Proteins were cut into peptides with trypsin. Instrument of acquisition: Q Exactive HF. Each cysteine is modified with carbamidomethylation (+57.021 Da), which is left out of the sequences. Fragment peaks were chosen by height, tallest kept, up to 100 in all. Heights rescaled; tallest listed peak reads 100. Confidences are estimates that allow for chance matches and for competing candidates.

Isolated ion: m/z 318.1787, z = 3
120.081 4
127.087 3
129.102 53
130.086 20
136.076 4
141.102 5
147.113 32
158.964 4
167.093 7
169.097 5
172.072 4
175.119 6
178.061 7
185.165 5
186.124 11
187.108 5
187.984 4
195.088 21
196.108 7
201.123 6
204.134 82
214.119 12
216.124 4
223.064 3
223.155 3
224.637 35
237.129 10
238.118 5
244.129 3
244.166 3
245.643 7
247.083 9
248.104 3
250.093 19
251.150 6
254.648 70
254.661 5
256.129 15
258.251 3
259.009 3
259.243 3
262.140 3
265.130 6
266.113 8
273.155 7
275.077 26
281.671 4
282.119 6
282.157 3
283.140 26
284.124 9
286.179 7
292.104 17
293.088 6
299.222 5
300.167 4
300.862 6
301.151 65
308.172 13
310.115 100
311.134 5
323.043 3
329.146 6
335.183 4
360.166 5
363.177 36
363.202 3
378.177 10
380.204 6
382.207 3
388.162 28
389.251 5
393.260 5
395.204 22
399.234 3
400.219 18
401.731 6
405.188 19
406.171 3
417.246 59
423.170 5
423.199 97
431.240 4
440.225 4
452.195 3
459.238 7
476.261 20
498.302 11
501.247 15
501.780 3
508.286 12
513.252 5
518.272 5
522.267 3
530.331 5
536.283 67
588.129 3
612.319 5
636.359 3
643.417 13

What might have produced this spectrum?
{"DGHLIVNGK": 0.99}

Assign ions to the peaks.
- 310.115: b3
- 423.199: b4
- 204.134: y2
- 536.283: b5
- 301.151: y3-NH3
- 417.246: y4
- 129.102: y1-H2O
- 147.113: y1
- 395.204: a4
- 195.088: int GH
- 130.086: y1-NH3
- 405.188: b4-H2O
- 400.219: y4-NH3
- 292.104: b3-H2O
- 308.172: int GHL
- 643.417: y6
- 508.286: a5
- 214.119: int VN
- 186.124: y2-H2O
- 167.093: int GH-CO
- 282.119: a3
- 251.150: int HL
- 518.272: b5-H2O
- 530.331: y5
- 187.108: y2-NH3
- 300.167: y3-H2O
- 172.072: int NG
- 223.155: int HL-CO
- 399.234: y4-H2O

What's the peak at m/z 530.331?
That's y5 at m/z 530.331, in other words the last 5 residues (IVNGK), charge 1+.

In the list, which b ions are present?
b3, b4 and b5.